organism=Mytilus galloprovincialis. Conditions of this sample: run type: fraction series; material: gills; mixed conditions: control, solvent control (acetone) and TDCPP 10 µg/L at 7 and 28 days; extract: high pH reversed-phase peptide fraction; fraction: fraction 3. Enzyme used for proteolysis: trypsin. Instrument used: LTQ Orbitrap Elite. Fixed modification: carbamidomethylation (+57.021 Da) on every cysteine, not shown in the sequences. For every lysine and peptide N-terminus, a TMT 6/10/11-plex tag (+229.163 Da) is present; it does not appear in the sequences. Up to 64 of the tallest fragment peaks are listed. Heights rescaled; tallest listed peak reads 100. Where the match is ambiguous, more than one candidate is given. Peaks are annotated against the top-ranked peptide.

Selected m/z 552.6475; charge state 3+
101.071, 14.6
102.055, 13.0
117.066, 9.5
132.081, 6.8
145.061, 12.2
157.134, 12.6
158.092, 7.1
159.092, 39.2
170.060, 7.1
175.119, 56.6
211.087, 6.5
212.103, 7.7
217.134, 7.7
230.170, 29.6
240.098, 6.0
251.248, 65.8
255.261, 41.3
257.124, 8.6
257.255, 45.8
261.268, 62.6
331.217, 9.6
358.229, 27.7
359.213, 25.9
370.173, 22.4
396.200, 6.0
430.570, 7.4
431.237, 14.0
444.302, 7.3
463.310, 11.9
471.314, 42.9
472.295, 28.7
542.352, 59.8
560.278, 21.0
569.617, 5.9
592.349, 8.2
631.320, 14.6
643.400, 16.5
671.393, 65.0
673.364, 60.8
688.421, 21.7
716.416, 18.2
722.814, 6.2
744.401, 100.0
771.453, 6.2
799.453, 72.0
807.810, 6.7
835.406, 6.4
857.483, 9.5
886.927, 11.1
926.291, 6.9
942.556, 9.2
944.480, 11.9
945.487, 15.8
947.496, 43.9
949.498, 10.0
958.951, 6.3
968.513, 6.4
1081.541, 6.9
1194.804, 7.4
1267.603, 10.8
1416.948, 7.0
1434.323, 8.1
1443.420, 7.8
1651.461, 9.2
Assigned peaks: y1 +R at 175.119, y3 +QQ at 431.237, y4 +E at 560.278, y5 +L at 673.364, y6 +A at 744.401, y7 +I at 857.483, b1 +Q at 358.229, b2 +L at 471.314, b3 +A at 542.352, b4 +E at 671.393, b5 +Q at 799.453, y1-17 at 158.092, y8-17 at 968.513, a4 at 643.400, a5 at 771.453, QQ internal at 257.124, immonium Q at 101.071, immonium E at 102.055, tag ion at 230.170
Shortlist: {"QLAEQIALEQQR": "99%"}
Monoisotopic mass: 1654.9205 Da | Explained intensity: 47% | Bonds covered: 10 of 11 | Taxon: Mytilus galloprovincialis | Observed mass: 1654.921 Da | Order not shown by the fragments: none